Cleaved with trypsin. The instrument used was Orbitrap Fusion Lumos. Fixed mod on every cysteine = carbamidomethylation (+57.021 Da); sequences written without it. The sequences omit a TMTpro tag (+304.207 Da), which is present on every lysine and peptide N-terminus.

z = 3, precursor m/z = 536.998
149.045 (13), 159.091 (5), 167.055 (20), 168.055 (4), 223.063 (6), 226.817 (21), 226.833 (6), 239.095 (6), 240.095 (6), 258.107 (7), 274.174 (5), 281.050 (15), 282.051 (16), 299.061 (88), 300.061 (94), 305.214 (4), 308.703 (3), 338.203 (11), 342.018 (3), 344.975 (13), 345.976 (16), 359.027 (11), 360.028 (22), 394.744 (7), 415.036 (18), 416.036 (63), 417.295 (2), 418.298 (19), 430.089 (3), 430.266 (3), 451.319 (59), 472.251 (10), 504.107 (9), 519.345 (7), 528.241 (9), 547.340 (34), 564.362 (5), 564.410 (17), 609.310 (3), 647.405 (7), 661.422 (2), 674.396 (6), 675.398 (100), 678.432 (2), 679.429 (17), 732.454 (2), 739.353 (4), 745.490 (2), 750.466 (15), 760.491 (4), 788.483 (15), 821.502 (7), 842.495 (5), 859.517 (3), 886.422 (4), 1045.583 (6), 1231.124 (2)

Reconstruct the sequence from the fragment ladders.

The precursor, m/z 536.998 with charge state 3+, has neutral mass 1607.972 Da.

From a start of water plus a proton (19.018), the y ions read from the C-terminal end:
y1 451.319: +432.301 = K(+304.21)
y3 679.429: +228.110 = a gap (could be D + L/I, or E + V, or M + P, in either order)
y4 750.466: +71.037 = A
y5 821.502: +71.036 = A
Delta (MH+ - last y): 787.48 = residues left unassigned

With a proton (1.007) as the starting point, the b ladder from the N-terminus reads:
b1 418.298: +417.291 = L/I with the terminal +304.21
b2 547.340: +129.042 = E
b3 675.398: +128.058 = Q
b4 788.483: +113.085 = L/I
b5 859.517: +71.034 = A
b 1045.583: +186.066 = a gap (could be W, or A + D, or E + G, in either order)
Mass difference, last b ion to MH+ minus H2O: 545.39 = a gap (could be K(+304.21) + L/I, in either order)

Between the cleavages of b 1045.583 and y 679.429, by the precursor mass: 115.03 = D
Between the cleavages of b 1045.583 and y 451.319, by the precursor mass: 113.08 = L/I

The sequence assigned to this spectrum is LEQIAADIK, and its computed mass is 1607.974 Da. The masses do not tell L from I, so that choice is not read from the ladders.

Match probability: 99%
Peak annotations: 258.107: int(AAD) | 305.214: cleaved tag | 418.298: b1 | 451.319: y1 | 519.345: a2 | 547.340: b2 | 647.405: a3 | 661.422: y3-H2O | 675.398: b3 | 679.429: y3 | 732.454: y4-H2O | 750.466: y4 | 760.491: a4 | 788.483: b4 | 821.502: y5 | 842.495: b5-NH3 | 859.517: b5 | 1045.583: b7